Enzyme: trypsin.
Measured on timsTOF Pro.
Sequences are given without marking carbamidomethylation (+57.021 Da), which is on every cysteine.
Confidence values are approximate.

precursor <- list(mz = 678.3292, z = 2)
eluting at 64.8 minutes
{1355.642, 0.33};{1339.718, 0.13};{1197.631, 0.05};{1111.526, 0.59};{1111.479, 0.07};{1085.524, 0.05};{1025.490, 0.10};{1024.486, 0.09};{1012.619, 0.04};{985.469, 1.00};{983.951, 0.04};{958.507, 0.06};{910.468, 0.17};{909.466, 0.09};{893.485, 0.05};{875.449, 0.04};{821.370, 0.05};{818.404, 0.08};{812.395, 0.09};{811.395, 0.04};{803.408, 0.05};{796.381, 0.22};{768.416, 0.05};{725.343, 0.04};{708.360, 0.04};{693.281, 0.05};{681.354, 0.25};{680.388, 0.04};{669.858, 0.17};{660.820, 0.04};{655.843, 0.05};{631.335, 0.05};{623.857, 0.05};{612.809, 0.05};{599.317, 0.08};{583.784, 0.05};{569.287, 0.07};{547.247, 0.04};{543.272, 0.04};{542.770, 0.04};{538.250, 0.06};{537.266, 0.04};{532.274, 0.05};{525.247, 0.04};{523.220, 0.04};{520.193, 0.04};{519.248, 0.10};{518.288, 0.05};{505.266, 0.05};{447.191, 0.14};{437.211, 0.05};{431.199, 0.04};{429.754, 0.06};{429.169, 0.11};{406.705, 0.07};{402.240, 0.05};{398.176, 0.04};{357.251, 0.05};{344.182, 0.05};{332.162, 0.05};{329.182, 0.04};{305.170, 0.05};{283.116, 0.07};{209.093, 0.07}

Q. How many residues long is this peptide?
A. The peptide has 11 residues.

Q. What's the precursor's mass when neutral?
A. 1354.644 Da, which is the difference m/z − 1.00728 multiplied by 2.

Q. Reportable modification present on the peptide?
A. Modifications to report: none.

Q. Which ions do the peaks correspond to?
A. y4 = 518.29, y5 +Y = 681.35, y6 +D = 796.38, y7 +L = 909.47, y8 +D = 1024.49, y9 +S = 1111.53, y10(2+) +L = 612.81, b3 +MLS = 332.16, b4 +D = 447.19, parent = 1355.64, internal LET = 344.18, internal LDYL = 505.27, y8 13C = 1025.49

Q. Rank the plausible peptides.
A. MLSDLDYLETR, probability 0.99

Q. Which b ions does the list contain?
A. b3 and b4.

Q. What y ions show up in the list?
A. y4, y5, y6, y7, y8, y9 and y10.